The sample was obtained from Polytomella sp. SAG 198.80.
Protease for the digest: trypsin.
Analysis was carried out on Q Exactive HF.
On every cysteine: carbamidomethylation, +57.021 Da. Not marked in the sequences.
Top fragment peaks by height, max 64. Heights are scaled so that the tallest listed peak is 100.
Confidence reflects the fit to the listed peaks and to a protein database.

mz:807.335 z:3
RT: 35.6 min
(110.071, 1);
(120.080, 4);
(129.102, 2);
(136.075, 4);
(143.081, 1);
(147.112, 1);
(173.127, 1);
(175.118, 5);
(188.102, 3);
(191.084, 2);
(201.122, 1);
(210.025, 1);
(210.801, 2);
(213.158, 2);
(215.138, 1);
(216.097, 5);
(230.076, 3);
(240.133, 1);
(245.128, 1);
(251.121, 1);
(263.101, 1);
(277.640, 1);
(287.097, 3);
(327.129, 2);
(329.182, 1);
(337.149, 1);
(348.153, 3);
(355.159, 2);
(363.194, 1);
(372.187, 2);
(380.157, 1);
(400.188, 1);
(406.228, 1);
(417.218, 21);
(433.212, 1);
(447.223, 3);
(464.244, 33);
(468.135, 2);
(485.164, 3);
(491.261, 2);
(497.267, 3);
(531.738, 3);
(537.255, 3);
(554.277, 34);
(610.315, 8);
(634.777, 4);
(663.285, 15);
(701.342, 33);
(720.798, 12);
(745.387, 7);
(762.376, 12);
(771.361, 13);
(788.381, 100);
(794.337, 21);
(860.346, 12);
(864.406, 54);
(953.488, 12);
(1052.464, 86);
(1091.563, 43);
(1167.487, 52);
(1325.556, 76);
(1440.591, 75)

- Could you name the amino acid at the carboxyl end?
  Arginine, i.e. R.

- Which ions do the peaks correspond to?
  [(175.118, "y1"), (417.218, "y4"), (554.277, "y5"), (277.640, "y5^2"), (701.342, "y6"), (864.406, "y7"), (1052.464, "y9"), (1167.487, "y10"), (634.777, "y11^2"), (1325.556, "y12"), (663.285, "y12^2"), (1440.591, "y13"), (720.798, "y13^2"), (794.337, "y14^2"), (216.097, "b2"), (400.188, "y4-NH3"), (537.255, "y5-NH3"), (485.164, "b5-NH3"), (188.102, "a2"), (173.127, "int. IS-CO"), (201.122, "int. IS"), (230.076, "int. ND"), (263.101, "int. FD"), (287.097, "int. NDG"), (110.071, "imm. H"), (120.080, "imm. F"), (136.075, "imm. Y")]

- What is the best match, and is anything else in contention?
  * NTNDGISMFDGTDGMYFHGGQR	99%

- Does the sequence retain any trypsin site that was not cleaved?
  None present.

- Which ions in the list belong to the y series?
  y1, y4, y5, y6, y7, y9, y10, y11, y12, y13 and y14.

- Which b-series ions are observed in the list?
  b2.

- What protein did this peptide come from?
  1,4-alpha-glucan branching enzyme (PPAR00522_LOCUS14959, A0A7S0YKA0, Polytomella parva), residues 464 to 485.